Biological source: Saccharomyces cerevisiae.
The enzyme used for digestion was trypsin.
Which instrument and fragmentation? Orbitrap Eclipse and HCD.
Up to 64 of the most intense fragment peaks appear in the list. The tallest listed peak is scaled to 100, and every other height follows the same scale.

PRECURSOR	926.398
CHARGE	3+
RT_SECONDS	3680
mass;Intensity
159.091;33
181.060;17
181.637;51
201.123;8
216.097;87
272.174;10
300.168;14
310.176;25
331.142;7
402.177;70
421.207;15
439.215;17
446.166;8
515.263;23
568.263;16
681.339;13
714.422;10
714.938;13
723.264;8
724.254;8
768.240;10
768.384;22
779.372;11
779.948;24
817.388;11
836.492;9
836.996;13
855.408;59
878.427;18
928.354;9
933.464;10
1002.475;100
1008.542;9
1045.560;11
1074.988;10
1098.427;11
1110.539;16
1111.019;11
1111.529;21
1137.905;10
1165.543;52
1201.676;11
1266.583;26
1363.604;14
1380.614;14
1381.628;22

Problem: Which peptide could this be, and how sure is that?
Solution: {"SQWLSGWDYNC[Carbamidomethyl]NTYFSSLEEYK": 0.99}

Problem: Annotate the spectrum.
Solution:
W immonium 159.091
int LS 201.123
b2 216.097
int WL-CO 272.174
int WL 300.168
y2 310.176
int SGW 331.142
b3 402.177
y3-H2O 421.207
y3 439.215
int SGWD 446.166
b4 515.263
y4 568.263
y5 681.339
y6 768.384
y7 855.408
y8 1002.475
y9 1165.543
y10 1266.583
y11-NH3 1363.604
y11 1380.614
y11 iso1 1381.628

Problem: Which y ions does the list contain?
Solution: y2, y3, y4, y5, y6, y7, y8, y9, y10 and y11.

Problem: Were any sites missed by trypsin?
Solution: None present.